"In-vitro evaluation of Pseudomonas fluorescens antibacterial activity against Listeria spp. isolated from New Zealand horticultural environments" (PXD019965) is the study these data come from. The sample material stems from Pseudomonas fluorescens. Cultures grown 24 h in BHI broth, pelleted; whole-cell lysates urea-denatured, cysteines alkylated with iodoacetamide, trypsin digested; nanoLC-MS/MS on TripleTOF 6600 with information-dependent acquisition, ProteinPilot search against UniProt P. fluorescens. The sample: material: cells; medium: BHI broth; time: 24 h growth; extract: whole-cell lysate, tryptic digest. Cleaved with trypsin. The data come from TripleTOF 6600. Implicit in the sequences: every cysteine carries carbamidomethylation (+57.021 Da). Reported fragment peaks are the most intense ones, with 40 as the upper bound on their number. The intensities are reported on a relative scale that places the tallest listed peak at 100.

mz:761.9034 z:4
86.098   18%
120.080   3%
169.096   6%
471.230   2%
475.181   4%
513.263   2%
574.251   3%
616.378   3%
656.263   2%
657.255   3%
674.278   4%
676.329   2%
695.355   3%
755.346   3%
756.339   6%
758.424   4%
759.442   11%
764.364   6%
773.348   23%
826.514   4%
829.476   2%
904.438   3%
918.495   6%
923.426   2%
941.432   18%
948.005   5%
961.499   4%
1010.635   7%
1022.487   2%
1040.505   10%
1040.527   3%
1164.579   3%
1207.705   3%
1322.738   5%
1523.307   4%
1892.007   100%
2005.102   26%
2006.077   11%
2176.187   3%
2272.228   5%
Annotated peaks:
m/z 86.098: immonium L/I
m/z 120.080: immonium F
m/z 169.096: int. AP
m/z 475.181: int. PDFD
m/z 574.251: int. PDFDV
m/z 656.263: b6-H2O
m/z 657.255: b6-NH3
m/z 674.278: b6
m/z 755.346: b7-H2O
m/z 759.442: y14-NH3(2+)
m/z 773.348: b7
m/z 923.426: b9-H2O
m/z 941.432: b9
m/z 1022.487: b10-H2O
m/z 1040.505: b10
m/z 1207.705: y11
m/z 1322.738: y12
m/z 1892.007: y18
m/z 2005.102: y19
m/z 2272.228: y22
Top hit: QAPDFDVPAVLGNGEIVDSFKLSEAIKGK (prob. 90%)
Mods: none
Theoretical neutral mass: 3043.5866 Da
Error: -0.7 ppm
Share of listed intensity explained: 75%
Measured neutral mass: 3043.584 Da
Order not shown by the fragments: Q1-D6, P8-A9, G12-V17, S19-K29